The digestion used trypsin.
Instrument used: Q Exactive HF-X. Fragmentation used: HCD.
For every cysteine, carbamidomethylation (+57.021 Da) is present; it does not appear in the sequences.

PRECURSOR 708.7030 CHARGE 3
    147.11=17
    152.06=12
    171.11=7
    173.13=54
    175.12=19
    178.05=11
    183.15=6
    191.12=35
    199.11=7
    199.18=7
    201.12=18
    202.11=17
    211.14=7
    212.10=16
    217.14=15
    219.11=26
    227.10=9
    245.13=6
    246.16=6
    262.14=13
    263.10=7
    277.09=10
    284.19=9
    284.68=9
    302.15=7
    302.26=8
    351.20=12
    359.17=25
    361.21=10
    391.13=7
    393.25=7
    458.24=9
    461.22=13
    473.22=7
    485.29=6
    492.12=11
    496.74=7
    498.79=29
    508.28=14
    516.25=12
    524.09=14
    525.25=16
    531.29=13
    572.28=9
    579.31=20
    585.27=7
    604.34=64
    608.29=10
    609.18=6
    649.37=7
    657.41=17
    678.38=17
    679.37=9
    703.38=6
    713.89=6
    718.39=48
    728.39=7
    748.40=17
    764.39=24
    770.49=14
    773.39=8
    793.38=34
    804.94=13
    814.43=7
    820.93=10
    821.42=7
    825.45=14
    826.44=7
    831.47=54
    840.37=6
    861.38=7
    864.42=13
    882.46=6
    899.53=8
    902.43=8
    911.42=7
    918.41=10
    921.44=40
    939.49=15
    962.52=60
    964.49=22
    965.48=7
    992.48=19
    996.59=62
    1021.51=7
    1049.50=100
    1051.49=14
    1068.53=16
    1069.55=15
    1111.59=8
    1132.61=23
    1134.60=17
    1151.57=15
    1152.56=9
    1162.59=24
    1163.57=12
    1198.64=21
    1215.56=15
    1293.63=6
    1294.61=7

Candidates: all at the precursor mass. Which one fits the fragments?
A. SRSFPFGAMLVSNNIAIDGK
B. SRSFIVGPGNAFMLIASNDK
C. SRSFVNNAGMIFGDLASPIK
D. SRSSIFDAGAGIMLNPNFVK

The answer is D. Matches among the b and y ions: 1 for A, 2 for B, 1 for C and 18 for D.

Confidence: almost certain, 99%
Fragment annotation:
ion	m/z
y1	147.11
int(GIM)	302.15
int(PNF)	359.17
y3	393.25
int(PNFV)	458.24
b9^2	461.22
int(NPNF)	473.22
b10^2	496.74
b11-18^2	516.25
b11^2	525.25
b5	531.29
y5	604.34
y6	718.39
b7	793.38
y7	831.47
b8	864.42
b9	921.44
y8	962.52
b10	992.48
a11	1021.51
b11	1049.50
y10	1132.61
a12	1134.60
b12	1162.59
b13	1293.63